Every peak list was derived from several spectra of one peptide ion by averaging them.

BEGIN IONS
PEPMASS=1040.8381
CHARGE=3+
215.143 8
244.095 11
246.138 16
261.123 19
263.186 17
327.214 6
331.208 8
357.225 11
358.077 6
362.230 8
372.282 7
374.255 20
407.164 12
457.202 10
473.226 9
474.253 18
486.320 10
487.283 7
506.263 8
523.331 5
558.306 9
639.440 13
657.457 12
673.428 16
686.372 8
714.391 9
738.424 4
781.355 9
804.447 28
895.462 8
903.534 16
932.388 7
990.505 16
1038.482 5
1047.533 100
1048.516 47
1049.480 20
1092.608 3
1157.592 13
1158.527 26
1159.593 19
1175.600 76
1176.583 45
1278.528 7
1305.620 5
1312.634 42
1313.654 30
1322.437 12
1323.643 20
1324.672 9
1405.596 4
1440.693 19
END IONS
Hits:
  KQEPYENVTL[Label:13C(6)]DVEEQHQGSVMQALGER, probability 90%
Modifications: a heavy SILAC label on L10
Explained intensity: 42%
Bonds covered: 7 of 26
Protein match: Large ribosomal subunit assembly factor BipA (bipA, P0DTT0)
Organism: Escherichia coli
Residues the ladder does not order: K1-D11, V12-E14, S19-A23, L24-R27
Peak assignments: {"474.25": "y4", "990.51": "y9", "1047.53": "y10", "1175.60": "y11", "1312.63": "y12", "1440.69": "y13", "1323.64": "b11", "1157.59": "y11-H2O", "1158.53": "y11-NH3", "1305.62": "b11-H2O", "1313.65": "y12 M+1"}

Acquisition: organism=Escherichia coli. The method of fragmentation was HCD.